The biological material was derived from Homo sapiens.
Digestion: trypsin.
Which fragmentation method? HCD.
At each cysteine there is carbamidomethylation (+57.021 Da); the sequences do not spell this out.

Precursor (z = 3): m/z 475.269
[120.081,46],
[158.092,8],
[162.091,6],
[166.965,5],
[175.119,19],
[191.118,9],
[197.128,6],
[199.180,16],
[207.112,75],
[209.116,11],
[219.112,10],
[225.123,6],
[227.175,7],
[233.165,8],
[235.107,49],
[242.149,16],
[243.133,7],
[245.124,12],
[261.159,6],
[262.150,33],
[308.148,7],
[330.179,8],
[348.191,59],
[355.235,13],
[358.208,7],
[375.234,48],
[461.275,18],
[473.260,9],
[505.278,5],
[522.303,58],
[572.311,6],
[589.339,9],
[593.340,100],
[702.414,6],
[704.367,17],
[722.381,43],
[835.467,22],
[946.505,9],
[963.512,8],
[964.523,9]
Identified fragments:
593.340  y5
207.112  a2
348.191  b3
522.303  y4
235.107  b2
375.234  y3
120.081  immonium F
722.381  y6
262.150  y2
835.467  y7
175.119  y1
461.275  b4
704.367  y6-H2O
242.149  IQ internal
199.180  LI-CO internal
355.235  LIQ internal
245.124  y2-NH3
219.112  AF internal
191.118  AF-CO internal
473.260  y8-H2O^2+
946.505  y8-NH3
589.339  b5
158.092  y1-NH3
233.165  FL-CO internal
330.179  b3-H2O
358.208  y3-NH3
227.175  LI internal
243.133  LE internal
702.414  b6
572.311  b5-NH3
261.159  FL internal
225.123  LE-H2O internal
505.278  y4-NH3
ID: SFLIQLEAFLSR
How sure: high, 99%
Other candidates: none
Molecular formula: C67H106N16O18
Calculated monoisotopic mass: 1422.7871 Da
Cleavages seen: 10 of 11
Taxon: Homo sapiens
Precursor neutral mass: 1422.785 Da
Stretches of unproven order: S1-F2